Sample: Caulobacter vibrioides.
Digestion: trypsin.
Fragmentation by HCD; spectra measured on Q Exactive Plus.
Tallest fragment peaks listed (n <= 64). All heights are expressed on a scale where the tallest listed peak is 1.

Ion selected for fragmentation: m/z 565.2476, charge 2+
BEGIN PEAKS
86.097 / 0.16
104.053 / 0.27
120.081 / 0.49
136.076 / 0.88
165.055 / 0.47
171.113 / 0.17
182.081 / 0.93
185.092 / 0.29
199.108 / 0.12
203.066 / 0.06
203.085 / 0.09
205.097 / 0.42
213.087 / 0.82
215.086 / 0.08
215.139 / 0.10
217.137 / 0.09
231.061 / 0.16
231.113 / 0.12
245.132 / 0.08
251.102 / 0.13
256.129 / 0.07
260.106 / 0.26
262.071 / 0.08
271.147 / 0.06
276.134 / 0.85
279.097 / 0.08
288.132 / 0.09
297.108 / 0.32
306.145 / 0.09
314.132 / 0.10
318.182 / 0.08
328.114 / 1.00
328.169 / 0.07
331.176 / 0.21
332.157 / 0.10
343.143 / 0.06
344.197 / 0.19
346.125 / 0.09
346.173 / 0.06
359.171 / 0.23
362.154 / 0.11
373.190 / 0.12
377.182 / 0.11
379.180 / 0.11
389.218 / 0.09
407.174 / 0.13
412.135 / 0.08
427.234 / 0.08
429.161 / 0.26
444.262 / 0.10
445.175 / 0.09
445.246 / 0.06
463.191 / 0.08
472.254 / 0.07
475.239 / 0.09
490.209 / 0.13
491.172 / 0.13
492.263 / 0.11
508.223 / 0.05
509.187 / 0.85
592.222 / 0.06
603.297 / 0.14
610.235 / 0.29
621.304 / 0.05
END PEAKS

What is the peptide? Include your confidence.
FGAMLTPDDY
Estimated confidence: 0.99
Also possible: none close

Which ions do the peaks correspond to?
imm L/I (86.097) | imm M (104.053) | imm F (120.081) | imm Y (136.076) | int TP-CO (171.113) | y1 (182.081) | int PD-CO (185.092) | int TP (199.108) | int DD-CO (203.066) | int AM (203.085) | b2 (205.097) | int PD (213.087) | int LT (215.139) | int ML-CO (217.137) | int DD (231.061) | int ML (245.132) | int GAM (260.106) | b3 (276.134) | y2-H2O (279.097) | y2 (297.108) | int TPD (314.132) | int PDD (328.114) | int GAML (373.190) | a4 (379.180) | b4 (407.174) | y3 (412.135) | int TPDD (429.161) | y4-H2O (491.172) | y4 (509.187) | y5-H2O (592.222) | b6-H2O (603.297) | y5 (610.235) | b6 (621.304)

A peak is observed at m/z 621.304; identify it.
The peak at m/z 621.304 comes from b6, that is, the first 6 residues (FGAMLT), charge 1+.

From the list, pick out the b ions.
b2, b3, b4 and b6.

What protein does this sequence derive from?
Soluble lytic murein transglycosylase SdpA (sdpA, A0A0H3C7P1), residues 197 to 206.

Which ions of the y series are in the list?
y1, y2, y3, y4 and y5.